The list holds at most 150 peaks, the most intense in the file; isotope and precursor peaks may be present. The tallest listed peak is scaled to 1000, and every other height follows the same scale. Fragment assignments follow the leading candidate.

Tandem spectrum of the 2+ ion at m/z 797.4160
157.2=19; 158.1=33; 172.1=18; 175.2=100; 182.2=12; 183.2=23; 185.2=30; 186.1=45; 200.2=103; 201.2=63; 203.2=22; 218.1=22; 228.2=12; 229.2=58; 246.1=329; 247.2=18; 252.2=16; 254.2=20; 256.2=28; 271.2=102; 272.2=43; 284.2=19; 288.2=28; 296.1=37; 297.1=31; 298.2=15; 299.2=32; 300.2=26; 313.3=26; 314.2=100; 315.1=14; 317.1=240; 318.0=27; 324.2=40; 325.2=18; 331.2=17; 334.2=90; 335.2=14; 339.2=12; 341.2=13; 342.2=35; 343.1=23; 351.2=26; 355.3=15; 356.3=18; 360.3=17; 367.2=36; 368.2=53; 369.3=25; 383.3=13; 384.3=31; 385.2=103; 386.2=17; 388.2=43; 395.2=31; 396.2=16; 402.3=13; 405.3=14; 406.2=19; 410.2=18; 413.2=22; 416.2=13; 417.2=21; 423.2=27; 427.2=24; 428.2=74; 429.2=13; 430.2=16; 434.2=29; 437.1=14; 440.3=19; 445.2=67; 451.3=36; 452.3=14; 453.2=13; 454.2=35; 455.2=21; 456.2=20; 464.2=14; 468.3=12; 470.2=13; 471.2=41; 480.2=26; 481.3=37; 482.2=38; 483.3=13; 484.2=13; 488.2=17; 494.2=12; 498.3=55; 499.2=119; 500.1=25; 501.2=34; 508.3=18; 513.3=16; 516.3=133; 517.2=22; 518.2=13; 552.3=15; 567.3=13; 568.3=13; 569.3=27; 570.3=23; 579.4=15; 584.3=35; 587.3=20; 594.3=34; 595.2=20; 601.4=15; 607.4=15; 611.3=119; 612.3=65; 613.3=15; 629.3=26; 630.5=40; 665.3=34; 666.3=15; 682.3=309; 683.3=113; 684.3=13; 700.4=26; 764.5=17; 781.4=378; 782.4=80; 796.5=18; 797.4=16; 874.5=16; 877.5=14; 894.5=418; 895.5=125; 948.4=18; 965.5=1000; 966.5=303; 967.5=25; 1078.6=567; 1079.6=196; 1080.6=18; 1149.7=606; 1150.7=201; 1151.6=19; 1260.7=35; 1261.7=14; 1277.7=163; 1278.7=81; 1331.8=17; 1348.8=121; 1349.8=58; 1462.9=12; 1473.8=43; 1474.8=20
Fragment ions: 682.3 y6, 781.4 y7, 894.5 y8, 965.5 y9, 1078.6 y10, 1149.7 y11, 1277.7 y12, 1348.8 y13, 246.1 b2, 317.1 b3, 445.2 b4, 516.3 b5, 629.3 b6, 700.4 b7, 594.3 y5-NH3, 665.3 y6-NH3, 1260.7 y12-NH3, 229.2 b2-NH3, 299.2 b3-H2O, 427.2 b4-H2O, 428.2 b4-NH3, 498.3 b5-H2O, 499.2 b5-NH3, 218.1 a2, 417.2 a4, 611.3 y5 or b6-H2O, 429.2 b4-NH3+i, 500.1 b5-NH3+i, 517.2 b5+i, 666.3 y6-NH3+i, 782.4 y7+i, 966.5 y9+i, 1079.6 y10+i, 1150.7 y11+i, 1261.7 y12-NH3+i, 1278.7 y12+i, 1349.8 y13+i
Leading candidate: MNAQAIALVACYLRG (99%)
Formula: C69H116N20O19S2; Monoisotopic mass: 1592.8167 Da; Error: +0.5 ppm; Explained intensity: 65%; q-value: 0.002; Protein match: Mesothelin (Msln, Q61468); Precursor neutral mass: 1592.817 Da; Order taken from the database: M1-N2, A10-G15

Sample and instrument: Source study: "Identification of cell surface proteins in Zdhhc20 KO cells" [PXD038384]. Taxon: Mus musculus. Proteolysis was carried out with trypsin. The instrument was Orbitrap Fusion Lumos, and the fragmentation method was HCD. Low-resolution MS/MS; allow 0.5 m/z on fragment masses.